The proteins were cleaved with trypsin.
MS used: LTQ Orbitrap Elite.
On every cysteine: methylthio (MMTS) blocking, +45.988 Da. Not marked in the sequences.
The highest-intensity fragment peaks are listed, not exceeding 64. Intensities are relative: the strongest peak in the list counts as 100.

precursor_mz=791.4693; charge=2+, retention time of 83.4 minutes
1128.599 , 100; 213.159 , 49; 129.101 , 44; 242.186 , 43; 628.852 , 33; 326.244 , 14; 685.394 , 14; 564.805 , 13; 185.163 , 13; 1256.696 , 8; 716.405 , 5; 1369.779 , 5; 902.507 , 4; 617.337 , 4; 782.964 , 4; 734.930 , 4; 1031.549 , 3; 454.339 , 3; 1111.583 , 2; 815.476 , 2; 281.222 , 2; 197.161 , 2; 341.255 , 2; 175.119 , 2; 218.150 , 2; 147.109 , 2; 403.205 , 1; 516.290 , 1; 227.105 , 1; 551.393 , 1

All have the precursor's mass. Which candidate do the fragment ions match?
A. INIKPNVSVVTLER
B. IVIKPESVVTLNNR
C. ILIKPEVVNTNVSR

B - IVIKPESVVTLNNR. Number of matched b and y ions: 2 for A, 19 for B and 2 for C.

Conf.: 99%
Fragment matches: [(175.119, "y_1"), (403.205, "y_3"), (516.290, "y_4"), (617.337, "y_5"), (716.405, "y_6"), (815.476, "y_7"), (902.507, "y_8"), (1031.549, "y_9"), (1128.599, "y_10"), (564.805, "y_10++"), (1256.696, "y_11"), (628.852, "y_11++"), (1369.779, "y_12"), (685.394, "y_12++"), (734.930, "y_13++"), (213.159, "b_2"), (326.244, "b_3"), (454.339, "b_4"), (551.393, "b_5"), (1111.583, "y_10-NH3"), (185.163, "a_2"), (782.964, "parent-NH3++"), (242.186, "internal IK"), (341.255, "internal VIK")]